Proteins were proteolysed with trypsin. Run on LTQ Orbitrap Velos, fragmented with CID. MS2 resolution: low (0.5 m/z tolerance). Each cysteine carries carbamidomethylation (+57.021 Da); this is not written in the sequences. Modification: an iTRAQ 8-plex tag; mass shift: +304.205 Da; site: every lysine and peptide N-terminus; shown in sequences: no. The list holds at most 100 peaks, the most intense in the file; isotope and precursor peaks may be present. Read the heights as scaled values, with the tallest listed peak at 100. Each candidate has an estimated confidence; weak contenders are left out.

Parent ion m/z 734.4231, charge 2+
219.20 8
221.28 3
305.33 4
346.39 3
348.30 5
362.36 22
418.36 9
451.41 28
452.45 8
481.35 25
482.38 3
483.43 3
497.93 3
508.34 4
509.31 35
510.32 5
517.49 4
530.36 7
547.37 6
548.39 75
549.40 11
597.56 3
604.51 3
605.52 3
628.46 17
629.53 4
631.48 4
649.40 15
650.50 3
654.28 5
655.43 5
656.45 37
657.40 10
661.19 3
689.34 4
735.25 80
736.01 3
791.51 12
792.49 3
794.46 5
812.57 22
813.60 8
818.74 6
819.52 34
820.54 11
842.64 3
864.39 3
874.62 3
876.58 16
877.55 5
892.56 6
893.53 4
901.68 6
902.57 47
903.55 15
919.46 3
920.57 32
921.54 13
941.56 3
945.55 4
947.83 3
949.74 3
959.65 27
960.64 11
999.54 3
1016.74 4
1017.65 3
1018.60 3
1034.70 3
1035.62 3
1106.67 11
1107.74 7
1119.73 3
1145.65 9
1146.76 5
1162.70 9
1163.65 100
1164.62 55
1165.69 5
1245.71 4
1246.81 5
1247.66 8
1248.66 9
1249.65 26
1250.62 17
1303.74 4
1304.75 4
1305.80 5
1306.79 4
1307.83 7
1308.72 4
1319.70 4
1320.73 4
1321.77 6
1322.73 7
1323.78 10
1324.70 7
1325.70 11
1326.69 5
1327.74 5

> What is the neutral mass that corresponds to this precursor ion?
1466.832 Da, which is the difference m/z − 1.00728 multiplied by 2.

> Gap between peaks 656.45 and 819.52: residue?
The spacing of 163.07 matches tyrosine (Y), whose residue mass is 163.06.

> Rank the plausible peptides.
GFFYTPK
Assignment confidence: 99%

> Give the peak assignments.
y1 at 451.41, y2 at 548.39, y3 at 649.40, y4 at 812.57, y5 at 959.65, y6 at 1106.67, b1 at 362.36, b2 at 509.31, b3 at 656.45, b4 at 819.52, b5 at 920.57, b6 at 1017.65, y3-H2O at 631.48, y4-H2O at 794.46, y5-H2O at 941.56, b5-H2O at 902.57, b6-H2O at 999.54, a2 at 481.35, a3 at 628.46, a4 at 791.51, a5 at 892.56, y1 isotope at 452.45, b2 isotope at 510.32, y2 isotope at 549.40, y3 isotope at 650.50, b3 isotope at 657.40, y4 isotope at 813.60, b4 isotope at 820.54, b5-H2O isotope at 903.55, b5 isotope at 921.54, y5 isotope at 960.64, b6 isotope at 1018.60, y6 isotope at 1107.74

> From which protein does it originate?
Insulin-1 (Ins1, P01322, Rattus norvegicus), residues 47 to 53.

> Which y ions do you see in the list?
y1, y2, y3, y4, y5 and y6.

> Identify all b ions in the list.
b1, b2, b3, b4, b5 and b6.